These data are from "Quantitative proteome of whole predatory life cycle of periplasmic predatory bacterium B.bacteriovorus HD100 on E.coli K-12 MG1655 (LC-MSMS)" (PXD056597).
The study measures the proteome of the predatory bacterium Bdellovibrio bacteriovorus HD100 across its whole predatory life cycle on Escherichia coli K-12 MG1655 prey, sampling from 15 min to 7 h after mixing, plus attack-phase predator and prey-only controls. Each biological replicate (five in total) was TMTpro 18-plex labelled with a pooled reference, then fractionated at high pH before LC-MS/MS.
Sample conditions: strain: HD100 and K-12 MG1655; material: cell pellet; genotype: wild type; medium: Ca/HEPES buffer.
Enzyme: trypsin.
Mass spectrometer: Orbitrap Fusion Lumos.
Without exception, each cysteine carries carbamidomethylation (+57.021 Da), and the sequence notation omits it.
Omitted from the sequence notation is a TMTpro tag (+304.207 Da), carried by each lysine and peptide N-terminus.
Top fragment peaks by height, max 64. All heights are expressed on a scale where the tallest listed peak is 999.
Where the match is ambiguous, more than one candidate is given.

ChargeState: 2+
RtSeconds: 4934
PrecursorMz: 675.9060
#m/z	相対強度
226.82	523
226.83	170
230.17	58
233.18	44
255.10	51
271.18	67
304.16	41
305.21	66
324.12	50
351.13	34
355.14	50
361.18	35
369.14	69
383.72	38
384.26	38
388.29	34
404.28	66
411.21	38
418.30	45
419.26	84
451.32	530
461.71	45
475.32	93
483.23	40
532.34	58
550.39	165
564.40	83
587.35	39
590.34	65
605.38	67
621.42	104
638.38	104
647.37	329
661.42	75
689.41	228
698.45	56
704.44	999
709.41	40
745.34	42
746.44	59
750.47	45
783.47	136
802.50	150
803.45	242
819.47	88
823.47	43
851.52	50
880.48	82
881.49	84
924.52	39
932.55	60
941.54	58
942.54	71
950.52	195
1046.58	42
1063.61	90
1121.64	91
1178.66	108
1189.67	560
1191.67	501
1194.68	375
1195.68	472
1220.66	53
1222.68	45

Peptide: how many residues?
Residues: 9.

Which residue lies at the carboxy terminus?
Arginine, i.e. R.

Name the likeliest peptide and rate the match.
NIDVGFLIR (99%)

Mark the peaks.
271.18 = y2-17; 304.16 = int. VGF; 305.21 = cleaved tag; 384.26 = y3-17; 419.26 = b1; 532.34 = b2; 605.38 = y5; 647.37 = b3; 704.44 = y6; 746.44 = b4; 803.45 = b5; 819.47 = y7; 932.55 = y8; 950.52 = b6; 1046.58 = b7-17; 1063.61 = b7